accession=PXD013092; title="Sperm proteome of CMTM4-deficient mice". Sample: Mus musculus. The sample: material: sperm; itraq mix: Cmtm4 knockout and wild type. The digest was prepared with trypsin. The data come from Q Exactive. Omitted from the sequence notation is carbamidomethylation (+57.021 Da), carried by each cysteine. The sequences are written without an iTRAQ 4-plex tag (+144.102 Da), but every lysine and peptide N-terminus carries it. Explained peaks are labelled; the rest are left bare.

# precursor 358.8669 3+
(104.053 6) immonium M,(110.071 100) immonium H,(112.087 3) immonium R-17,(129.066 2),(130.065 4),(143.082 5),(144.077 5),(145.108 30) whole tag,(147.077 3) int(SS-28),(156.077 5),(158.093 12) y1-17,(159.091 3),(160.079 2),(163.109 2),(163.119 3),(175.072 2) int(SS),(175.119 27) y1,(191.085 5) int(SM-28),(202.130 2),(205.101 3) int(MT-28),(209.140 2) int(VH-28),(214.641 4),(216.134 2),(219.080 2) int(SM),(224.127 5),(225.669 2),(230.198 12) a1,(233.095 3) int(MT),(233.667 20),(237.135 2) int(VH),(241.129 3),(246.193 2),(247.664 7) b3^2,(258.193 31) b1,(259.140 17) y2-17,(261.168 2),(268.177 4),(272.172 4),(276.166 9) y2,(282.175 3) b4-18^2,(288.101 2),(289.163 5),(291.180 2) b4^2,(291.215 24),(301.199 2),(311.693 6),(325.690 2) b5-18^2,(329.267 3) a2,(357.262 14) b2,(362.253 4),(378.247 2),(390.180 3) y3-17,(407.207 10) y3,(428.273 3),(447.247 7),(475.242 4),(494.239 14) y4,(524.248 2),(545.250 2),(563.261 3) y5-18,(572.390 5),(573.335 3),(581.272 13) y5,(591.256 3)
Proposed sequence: IVHSSMTR
Confidence: 99%
Mods: only the fixed ones | Molecular formula: C42[13C]3H79N14[15N]O13S | Monoisotopic mass: 1073.5773 Da | Mass error: +1.4 ppm | Intensity explained: 69% | Backbone bonds with an ion: 7 of 7 | Taxon: Mus musculus | Measured neutral mass: 1073.579 Da | Order taken from the database: none